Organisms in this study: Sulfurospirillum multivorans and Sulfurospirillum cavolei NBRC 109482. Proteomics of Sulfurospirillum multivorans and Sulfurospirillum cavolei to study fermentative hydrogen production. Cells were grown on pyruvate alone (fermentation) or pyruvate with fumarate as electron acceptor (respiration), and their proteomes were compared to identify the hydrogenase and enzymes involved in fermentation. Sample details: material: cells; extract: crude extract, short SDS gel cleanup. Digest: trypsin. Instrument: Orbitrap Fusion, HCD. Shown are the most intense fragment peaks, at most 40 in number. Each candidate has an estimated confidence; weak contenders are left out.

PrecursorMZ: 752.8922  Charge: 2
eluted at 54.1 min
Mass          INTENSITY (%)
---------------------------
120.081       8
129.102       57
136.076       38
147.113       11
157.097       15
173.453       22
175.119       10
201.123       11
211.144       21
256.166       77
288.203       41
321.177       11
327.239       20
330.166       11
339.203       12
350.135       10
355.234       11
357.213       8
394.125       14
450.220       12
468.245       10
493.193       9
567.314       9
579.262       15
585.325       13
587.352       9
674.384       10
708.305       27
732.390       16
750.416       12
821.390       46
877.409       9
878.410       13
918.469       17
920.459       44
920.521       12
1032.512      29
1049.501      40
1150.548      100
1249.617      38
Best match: VGVVTEVIEEESSK
Confidence in the match: secure, 99%
Modifications: none
Molecular formula: C64H109N15O26
Calculated mass: 1503.7668 Da
Mass error: +2.0 ppm
Share of listed intensity explained: 64%
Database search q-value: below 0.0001
Organism: Sulfurospirillum multivorans
Precursor neutral mass: 1503.770 Da
Stretches of unproven order: V1-G2
Ions assigned: 1150.548 [y10]; 256.166 [b3]; 129.102 [a2]; 821.390 [y7]; 920.459 [y8]; 1049.501 [y9]; 1249.617 [y11]; 708.305 [y6]; 327.239 [a4]; 579.262 [y5]; 157.097 [b2]; 585.325 [b6]; 450.220 [y4]; 330.166 [internal-VTE]; 147.113 [y1]; 201.123 [internal-VT]; 321.177 [y3]; 355.234 [b4]; 567.314 [b6-H2O]; 357.213 [internal-GVVT]